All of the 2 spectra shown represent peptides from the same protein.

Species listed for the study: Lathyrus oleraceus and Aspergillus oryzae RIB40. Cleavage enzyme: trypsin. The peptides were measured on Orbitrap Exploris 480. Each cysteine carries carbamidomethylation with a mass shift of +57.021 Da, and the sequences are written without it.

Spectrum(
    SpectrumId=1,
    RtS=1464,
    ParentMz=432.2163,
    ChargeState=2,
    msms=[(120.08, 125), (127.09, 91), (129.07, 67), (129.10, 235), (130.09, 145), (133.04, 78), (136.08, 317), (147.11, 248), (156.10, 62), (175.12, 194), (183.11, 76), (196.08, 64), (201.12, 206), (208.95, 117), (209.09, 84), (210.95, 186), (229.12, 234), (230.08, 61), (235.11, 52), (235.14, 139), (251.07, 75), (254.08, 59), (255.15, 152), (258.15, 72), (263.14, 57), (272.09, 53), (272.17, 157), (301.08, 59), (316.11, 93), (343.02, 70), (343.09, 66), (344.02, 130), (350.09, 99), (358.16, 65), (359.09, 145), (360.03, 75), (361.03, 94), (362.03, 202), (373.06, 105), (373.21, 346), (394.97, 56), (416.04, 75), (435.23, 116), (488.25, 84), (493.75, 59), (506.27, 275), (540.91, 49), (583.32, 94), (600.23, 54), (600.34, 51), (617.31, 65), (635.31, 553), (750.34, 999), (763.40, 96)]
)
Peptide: IDEAYPR
ID confidence: near certain
Identified fragments: Y immonium (136.08), y1+ (175.12), a2+ (201.12), b2+ (229.12), y2-NH3+ (255.15), y2+ (272.17), int. DEA (316.11), b3+ (358.16), y3+ (435.23), y4+ (506.27), y5-H2O+ (617.31), y5+ (635.31), y6+ (750.34)

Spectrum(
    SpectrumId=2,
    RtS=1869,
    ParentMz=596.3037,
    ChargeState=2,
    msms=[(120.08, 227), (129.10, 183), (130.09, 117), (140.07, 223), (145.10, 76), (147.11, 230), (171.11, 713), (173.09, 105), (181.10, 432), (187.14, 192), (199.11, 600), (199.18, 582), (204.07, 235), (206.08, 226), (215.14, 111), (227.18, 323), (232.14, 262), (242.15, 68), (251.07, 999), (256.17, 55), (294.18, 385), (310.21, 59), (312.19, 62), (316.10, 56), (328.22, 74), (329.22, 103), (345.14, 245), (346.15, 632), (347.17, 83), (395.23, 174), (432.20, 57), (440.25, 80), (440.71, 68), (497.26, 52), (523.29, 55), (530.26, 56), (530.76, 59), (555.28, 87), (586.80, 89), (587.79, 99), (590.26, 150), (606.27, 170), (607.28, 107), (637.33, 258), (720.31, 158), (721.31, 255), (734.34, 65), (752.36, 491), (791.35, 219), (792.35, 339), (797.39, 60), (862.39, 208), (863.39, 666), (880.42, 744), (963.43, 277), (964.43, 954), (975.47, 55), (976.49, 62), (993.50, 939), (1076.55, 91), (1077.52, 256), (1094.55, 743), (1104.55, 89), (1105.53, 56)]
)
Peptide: PTLQDNQTFK
ID confidence: near certain
Identified fragments: F immonium (120.08), y1-H2O+ (129.10), y1-NH3+ (130.09), y1+ (147.11), a2+ (171.11), b2-H2O+ (181.10), int. TL-CO (187.14), b2+ (199.11), int. TL (215.14), int. LQ (242.15), y2+ (294.18), b3+ (312.19), y3+ (395.23), y7-NH3++ (432.20), b4+ (440.25), y7++ (440.71), y8++ (497.26), y4+ (523.29), b5+ (555.28), precursor-NH3++ (587.79), y5+ (637.33), y6+ (752.36), b7+ (797.39), y7-NH3+ (863.39), y7+ (880.42), y8+ (993.50), y9-H2O+ (1076.55), y9-NH3+ (1077.52), y9+ (1094.55)

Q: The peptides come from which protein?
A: 5-methyltetrahydropteroyltriglutamate--homocysteine S-methyltransferase (AO090023000837, Q2UGH7, Aspergillus oryzae).

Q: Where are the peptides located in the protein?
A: PTLQDNQTFK (132-141), IDEAYPR (696-702).

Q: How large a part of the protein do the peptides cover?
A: That is 17 of 774 residues, so 2%.